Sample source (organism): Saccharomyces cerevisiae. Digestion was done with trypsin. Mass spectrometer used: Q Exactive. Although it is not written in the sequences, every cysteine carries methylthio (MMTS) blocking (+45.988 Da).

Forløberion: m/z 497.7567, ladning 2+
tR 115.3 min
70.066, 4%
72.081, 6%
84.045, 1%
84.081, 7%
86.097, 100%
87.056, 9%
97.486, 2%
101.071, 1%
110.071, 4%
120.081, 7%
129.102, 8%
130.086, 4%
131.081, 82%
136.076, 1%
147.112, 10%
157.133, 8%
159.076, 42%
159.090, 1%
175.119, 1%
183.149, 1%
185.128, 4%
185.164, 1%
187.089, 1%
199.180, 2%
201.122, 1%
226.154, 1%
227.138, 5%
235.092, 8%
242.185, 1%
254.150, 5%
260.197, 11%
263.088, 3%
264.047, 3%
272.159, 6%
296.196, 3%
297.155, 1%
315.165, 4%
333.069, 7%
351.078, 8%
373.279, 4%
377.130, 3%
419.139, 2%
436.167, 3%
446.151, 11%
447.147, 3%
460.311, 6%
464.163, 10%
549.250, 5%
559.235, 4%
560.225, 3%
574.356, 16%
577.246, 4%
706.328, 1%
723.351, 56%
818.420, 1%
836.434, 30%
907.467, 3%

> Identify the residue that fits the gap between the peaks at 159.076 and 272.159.
Gap 113.083: leucine or isoleucine (L/I), residue mass 113.084.

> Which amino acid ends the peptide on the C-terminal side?
Lysine, i.e. K.

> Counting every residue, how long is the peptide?
It has 9 residues.

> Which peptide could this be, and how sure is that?
  SALCNSLLK (0.99)

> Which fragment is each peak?
Imm-K-NH3 at 84.081, Imm-L/I at 86.097, Imm-N at 87.056, y1-H2O at 129.102, y1-NH3 at 130.086, a2 at 131.081, y1 at 147.112, AL-CO internal at 157.133, b2 at 159.076, AL internal at 185.128, SL internal at 201.122, LC-CO internal at 235.092, y2-H2O at 242.185, b3-H2O at 254.150, y2 at 260.197, LC internal at 263.088, CN internal at 264.047, b3 at 272.159, NSL-H2O internal at 297.155, NSL internal at 315.165, CNS-H2O internal at 333.069, CNS internal at 351.078, y3 at 373.279, LCN internal at 377.130, y4 at 460.311, LCNS internal at 464.163, y5 at 574.356, y6-NH3 at 706.328, y6 at 723.351, y7-H2O at 818.420, y7 at 836.434, y8 at 907.467

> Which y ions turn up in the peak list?
y1, y2, y3, y4, y5, y6, y7 and y8.